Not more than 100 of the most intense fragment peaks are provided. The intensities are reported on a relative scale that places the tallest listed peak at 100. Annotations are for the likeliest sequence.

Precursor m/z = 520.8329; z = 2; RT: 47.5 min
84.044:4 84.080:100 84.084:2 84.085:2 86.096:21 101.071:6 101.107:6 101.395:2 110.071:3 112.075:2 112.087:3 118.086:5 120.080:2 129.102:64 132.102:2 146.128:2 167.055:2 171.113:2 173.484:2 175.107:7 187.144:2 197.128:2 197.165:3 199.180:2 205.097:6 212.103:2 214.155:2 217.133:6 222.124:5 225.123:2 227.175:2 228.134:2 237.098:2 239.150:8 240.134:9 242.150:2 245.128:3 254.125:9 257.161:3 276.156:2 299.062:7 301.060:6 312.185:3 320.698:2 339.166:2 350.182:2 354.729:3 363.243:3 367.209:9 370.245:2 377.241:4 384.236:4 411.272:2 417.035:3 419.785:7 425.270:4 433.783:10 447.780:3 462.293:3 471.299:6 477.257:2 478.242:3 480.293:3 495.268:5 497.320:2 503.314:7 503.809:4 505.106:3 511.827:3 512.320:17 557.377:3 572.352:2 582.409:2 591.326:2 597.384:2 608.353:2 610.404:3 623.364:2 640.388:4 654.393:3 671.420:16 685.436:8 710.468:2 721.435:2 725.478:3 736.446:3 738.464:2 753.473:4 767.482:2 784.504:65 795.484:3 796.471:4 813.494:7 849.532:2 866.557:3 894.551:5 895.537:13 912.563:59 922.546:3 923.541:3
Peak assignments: 118.086 [y1] | 175.107 [y2] | 557.377 [y5] | 671.420 [y6] | 784.504 [y7] | 912.563 [y8] | 257.161 [b2] | 370.245 [b3] | 640.388 [b5] | 320.698 [b5^2+] | 753.473 [b6] | 377.241 [b6^2+] | 866.557 [b7] | 433.783 [b7^2+] | 462.293 [b8^2+] | 654.393 [y6-NH3] | 767.482 [y7-NH3] | 895.537 [y8-NH3] | 239.150 [b2-H2O] | 240.134 [b2-NH3] | 623.364 [b5-NH3] | 312.185 [b5-NH3^2+] | 736.446 [b6-NH3] | 849.532 [b7-NH3] | 425.270 [b7-NH3^2+] | 101.107 [a1] | 725.478 [a6] | 511.827 [precursor-H2O^2+] | 512.320 [precursor-NH3^2+] | 171.113 [internal LG] | 199.180 [internal LL-CO] | 214.155 [internal QL-CO] | 227.175 [internal LL] | 228.134 [internal LN] | 242.150 [internal QL] | 384.236 [internal LNR] | 497.320 [internal LNRL] | 84.044 [Q-NH3 immonium] | 84.080 [K-NH3 immonium] | 86.096 [L/I immonium] | 101.071 [Q immonium] | 112.087 [R-NH3 immonium]
Peptide: KQLNRLLGV
Match probability: 99%
Modified residues: none
Elemental formula: C46H85N15O12
Calculated mass: 1039.6502 Da
Error: +1.0 ppm
Share of listed intensity explained: 62%
Cleavages seen: 8 of 8
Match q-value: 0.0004
Taxon: Homo sapiens

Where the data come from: Source organism: Homo sapiens. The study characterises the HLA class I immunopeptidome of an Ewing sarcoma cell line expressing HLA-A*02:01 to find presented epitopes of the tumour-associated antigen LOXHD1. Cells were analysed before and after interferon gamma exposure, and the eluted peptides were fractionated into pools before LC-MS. Sample details: run type: fraction series; strain: SK-N-MC expressing HLA-A*02:01; material: cells; health: Ewing sarcoma; treatment: interferon gamma; dose: 100 IU/mL; time: 24 h; extract: HLA class I peptides (bb7.2 immunoprecipitation); fraction: 10. Undigested sample; no protease applied. Fragmentation was carried out by HCD, with Orbitrap Fusion as the instrument.